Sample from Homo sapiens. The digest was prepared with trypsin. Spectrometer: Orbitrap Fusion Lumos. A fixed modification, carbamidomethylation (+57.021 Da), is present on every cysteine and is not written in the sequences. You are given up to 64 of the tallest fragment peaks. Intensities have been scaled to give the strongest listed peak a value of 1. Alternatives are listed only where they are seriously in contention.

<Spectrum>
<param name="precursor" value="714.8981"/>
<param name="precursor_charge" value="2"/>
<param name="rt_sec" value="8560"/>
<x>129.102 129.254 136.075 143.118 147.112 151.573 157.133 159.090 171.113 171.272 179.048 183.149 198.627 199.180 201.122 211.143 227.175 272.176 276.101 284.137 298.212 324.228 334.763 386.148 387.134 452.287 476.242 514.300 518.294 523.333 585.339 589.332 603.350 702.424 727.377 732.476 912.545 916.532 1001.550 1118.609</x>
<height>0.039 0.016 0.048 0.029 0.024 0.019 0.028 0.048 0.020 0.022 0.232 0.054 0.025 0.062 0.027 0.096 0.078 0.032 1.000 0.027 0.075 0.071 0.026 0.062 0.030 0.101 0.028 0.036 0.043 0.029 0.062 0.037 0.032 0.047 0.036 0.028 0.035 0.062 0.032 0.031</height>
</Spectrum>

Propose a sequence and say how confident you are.
ILAVSFAPLIQPC (confident)

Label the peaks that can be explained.
y2 276.101 | y1 179.048 | internal PLIQ 452.287 | internal PL 211.143 | b2 227.175 | b3 298.212 | internal PLI 324.228 | a2 199.180 | y3-18 386.148 | internal PL-28 183.149 | b7 702.424 | y6 727.377 | b9 912.545 | y3-17 387.134 | internal AV-28 143.118 | internal AV 171.113

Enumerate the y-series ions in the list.
y1, y2 and y6.

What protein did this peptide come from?
Protein-L-isoaspartate O-methyltransferase domain-containing protein 2 (PCMTD2, Q9NV79), residues 211 to 223.

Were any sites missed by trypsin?
None present.